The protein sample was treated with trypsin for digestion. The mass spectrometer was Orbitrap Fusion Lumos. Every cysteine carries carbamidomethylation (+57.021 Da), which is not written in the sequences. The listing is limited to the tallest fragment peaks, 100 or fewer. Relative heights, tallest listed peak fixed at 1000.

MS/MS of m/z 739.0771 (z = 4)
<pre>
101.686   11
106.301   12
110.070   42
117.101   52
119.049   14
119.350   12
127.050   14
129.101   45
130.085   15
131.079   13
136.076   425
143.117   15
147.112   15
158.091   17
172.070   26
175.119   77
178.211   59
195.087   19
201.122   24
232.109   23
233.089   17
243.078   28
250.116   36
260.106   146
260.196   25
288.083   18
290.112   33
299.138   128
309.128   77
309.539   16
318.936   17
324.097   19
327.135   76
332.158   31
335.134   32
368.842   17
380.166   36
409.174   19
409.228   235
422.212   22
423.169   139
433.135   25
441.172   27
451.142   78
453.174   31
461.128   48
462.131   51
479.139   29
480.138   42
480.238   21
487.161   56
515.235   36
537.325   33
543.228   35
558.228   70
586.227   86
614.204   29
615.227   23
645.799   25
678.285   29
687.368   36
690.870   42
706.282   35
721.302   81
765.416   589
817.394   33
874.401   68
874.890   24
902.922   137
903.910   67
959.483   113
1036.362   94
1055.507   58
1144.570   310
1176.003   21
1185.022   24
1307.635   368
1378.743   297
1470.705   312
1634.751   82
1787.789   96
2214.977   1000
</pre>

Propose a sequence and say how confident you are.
{"VCYYYDGDIGNYYYGQGHPMKPHR": 0.99}

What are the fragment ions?
  765.416 y6
  136.076 imm(Y)
  1307.635 y11
  1470.705 y12
  1144.570 y10
  409.228 y3
  260.106 b2
  423.169 b3
  902.922 y15++
  299.138 int YY-CO
  959.483 y8
  1787.789 y15-NH3
  1036.362 b8
  586.227 b4
  451.142 int YDGD
  175.119 y1
  327.135 int YY
  874.401 y14++
  487.161 int CYY
  110.070 imm(H)
  380.166 int GQGH
  817.394 y13++
  537.325 y4
  335.134 int GNY
  441.172 int NYY
  172.070 int GN
  232.109 a2
  1176.003 y20-NH3++
  195.087 int GH
  288.083 int DGD
  158.091 y1-NH3

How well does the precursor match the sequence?
The m/z calculates to 739.0760, so the error is +1.5 ppm.

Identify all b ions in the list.
b2, b3, b4 and b8.